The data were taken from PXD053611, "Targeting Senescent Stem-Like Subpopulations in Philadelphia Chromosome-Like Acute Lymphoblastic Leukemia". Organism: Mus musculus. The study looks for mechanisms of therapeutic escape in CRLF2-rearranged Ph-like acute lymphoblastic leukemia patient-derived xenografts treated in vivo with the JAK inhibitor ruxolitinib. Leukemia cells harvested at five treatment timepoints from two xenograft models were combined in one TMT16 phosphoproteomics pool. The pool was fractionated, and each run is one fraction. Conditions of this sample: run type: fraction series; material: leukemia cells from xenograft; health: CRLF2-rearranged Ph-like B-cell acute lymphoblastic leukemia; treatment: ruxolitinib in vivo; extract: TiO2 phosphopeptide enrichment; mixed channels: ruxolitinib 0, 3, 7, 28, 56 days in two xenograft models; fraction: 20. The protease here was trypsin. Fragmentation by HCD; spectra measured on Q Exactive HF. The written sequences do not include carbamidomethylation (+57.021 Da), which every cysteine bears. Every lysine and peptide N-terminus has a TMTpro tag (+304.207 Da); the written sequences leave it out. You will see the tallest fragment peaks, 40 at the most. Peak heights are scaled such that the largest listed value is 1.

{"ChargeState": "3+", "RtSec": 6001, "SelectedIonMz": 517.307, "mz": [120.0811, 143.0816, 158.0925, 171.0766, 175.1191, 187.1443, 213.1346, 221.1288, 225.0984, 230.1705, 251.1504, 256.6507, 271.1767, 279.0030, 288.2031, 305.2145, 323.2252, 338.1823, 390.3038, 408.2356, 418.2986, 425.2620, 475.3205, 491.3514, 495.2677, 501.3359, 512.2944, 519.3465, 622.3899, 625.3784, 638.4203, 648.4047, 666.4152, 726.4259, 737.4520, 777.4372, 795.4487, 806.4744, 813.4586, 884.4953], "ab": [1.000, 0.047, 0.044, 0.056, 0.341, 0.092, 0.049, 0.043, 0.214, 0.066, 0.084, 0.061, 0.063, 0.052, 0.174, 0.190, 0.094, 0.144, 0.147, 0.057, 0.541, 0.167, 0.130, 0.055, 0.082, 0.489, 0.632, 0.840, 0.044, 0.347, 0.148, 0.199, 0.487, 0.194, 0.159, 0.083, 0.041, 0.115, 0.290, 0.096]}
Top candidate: LTFASTLSHLR
Posterior probability: 99%
PTMs: only the fixed ones
Share of listed intensity explained: 91%
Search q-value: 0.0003
From protein: DNA-directed RNA polymerase II subunit RPB2 (Polr2b, Q8CFI7)
Location: 473-483
Organism: Mus musculus
Assigned peaks:
120.0811	imm(F)
158.0925	y1-NH3
175.1191	y1
213.1346	y3^2+
225.0984	int SH
251.1504	int HL
256.6507	y4^2+
271.1767	y2-NH3
288.2031	y2
305.2145	intact tag
338.1823	int LSH
390.3038	a1
408.2356	y3-NH3
418.2986	b1
425.2620	y3
491.3514	a2
495.2677	y4-NH3
501.3359	b2-H2O
512.2944	y4
519.3465	b2
625.3784	y5
638.4203	a3
648.4047	b3-H2O
666.4152	b3
726.4259	y6
737.4520	b4
795.4487	y7-H2O
806.4744	b5-H2O
813.4586	y7
884.4953	y8